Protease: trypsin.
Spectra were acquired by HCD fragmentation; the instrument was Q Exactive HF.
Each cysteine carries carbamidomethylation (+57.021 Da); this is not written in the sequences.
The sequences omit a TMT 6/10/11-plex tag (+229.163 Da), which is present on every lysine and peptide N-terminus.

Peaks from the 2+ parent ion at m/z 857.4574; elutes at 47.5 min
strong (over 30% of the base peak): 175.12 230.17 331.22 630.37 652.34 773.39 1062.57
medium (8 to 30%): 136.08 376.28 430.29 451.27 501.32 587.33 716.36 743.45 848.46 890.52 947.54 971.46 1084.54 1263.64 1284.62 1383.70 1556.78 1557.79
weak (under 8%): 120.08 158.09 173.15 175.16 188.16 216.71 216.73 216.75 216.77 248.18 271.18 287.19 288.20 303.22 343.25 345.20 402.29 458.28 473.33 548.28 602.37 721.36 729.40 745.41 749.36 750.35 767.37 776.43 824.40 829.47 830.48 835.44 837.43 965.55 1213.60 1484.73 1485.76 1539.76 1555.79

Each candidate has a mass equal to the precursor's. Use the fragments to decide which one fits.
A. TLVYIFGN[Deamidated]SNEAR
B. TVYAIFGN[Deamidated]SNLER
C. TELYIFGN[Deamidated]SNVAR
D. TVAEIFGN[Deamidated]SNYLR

The answer is TVAEIFGN[Deamidated]SNYLR, option D.

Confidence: 99%
Peak labels:
m/z 120.08: F immonium
m/z 136.08: Y immonium
m/z 158.09: y1-17
m/z 175.12: y1
m/z 230.17: cleaved tag
m/z 271.18: y2-17
m/z 288.20: y2
m/z 303.22: a1
m/z 331.22: b1
m/z 402.29: a2
m/z 430.29: b2
m/z 451.27: y3
m/z 473.33: a3
m/z 501.32: b3
m/z 548.28: y4-17
m/z 602.37: a4
m/z 630.37: b4
m/z 652.34: y5
m/z 743.45: b5
m/z 749.36: y6-18
m/z 750.35: y6-17
m/z 767.37: y6
m/z 824.40: y7
m/z 848.46: precursor-18^2
m/z 890.52: b6
m/z 947.54: b7
m/z 971.46: y8
m/z 1062.57: b8
m/z 1084.54: y9
m/z 1213.60: y10
m/z 1263.64: b10
m/z 1284.62: y11
m/z 1383.70: y12